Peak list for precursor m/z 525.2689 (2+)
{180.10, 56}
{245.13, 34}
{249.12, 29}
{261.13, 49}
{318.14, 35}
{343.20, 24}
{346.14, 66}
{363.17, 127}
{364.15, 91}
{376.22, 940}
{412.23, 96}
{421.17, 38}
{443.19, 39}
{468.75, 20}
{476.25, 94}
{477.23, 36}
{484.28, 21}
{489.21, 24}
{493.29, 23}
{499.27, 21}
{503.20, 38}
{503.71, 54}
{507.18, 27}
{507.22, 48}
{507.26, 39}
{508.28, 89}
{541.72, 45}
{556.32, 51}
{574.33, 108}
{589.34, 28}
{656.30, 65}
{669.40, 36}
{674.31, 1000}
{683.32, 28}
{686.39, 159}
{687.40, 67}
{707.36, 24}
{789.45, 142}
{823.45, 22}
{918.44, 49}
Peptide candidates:
- EYAPNVPFL [very high, 99%]
Mods: none
Formula: C51H72N10O14
Calculated mass: 1048.5229 Da
Share of listed intensity explained: 62%
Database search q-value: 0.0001
Residues whose order the peaks leave open: E1-A3, N5-V6, P7-F8
Marked peaks:
376.22: y3+ +PFL
589.34: y5+ +NV
686.39: y6+ +P
364.15: b3+ +EYA
674.31: b6+ +PNV
918.44: b8+ +PF
346.14: b3-H2O+
443.19: b4-H2O+
656.30: b6-H2O+
245.13: PF internal

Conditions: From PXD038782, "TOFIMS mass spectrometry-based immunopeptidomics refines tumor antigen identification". The sample was sourced from Homo sapiens. HLA class I and II immunoaffinity purification (W6/32, Tü39, L243); peptides analysed in technical replicates on nanoElute-timsTOF Pro in PASEF mode with CID, or on Ultimate 3000-Orbitrap Fusion Lumos with CID/HCD, 90 min gradient. Conditions of this sample: extract: HLA ligand immunoaffinity purification; method: Orbitrap Fusion Lumos DDA. Digestion: none; peptides measured without protease treatment. How were the ions fragmented? By CID.